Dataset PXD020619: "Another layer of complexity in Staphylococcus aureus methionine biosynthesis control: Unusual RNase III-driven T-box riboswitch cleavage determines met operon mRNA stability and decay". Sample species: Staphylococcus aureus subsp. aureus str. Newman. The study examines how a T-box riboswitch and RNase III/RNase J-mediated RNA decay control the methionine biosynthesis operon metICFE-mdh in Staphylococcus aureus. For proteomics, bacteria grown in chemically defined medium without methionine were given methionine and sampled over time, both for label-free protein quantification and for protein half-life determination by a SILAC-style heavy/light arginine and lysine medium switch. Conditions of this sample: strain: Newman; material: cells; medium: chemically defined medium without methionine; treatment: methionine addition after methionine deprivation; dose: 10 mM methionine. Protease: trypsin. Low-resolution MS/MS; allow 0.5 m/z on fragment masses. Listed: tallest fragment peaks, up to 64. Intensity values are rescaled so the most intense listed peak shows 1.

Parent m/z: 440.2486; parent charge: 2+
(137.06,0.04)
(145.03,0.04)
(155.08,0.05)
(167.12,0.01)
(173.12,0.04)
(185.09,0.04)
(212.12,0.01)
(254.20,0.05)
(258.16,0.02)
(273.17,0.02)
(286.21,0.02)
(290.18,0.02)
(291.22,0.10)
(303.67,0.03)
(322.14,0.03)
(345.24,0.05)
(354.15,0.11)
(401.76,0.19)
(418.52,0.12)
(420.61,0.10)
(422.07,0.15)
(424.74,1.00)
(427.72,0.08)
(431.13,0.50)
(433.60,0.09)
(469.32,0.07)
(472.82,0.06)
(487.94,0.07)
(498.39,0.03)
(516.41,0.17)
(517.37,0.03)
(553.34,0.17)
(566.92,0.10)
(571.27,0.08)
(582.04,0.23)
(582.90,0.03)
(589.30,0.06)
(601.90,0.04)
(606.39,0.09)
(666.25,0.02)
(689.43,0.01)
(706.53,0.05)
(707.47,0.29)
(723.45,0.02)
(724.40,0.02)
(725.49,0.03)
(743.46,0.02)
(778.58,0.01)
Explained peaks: 291.22 y2 +K(+8.01)K(+8.01), 606.39 y4 +WE, 303.67 y4^2, 707.47 y5 +T, 173.12 b2 +TA, 589.30 b5 +TWE, 725.49 b6 +K(+8.01), 137.06 y1-H2O, 273.17 y2-H2O, 689.43 y5-H2O, 571.27 b5-H2O, 145.03 a2, 354.15 y5^2 or b6-H2O^2, 431.13 parent-H2O^2
Sequence: TATWEK(+8.01)K(+8.01)
Confidence: 99%
Modified residues: a heavy SILAC label on K6 and a heavy SILAC label on K7
Elemental formula: C27[13C]12H62N6[15N]4O12
Mass error: -0.7 ppm
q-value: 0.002
Protein: Trigger factor (tig, A6QHK9)
Position in protein: 2-8
Measured neutral mass: 878.483 Da
Stretches of unproven order: T1-A2, W4-E5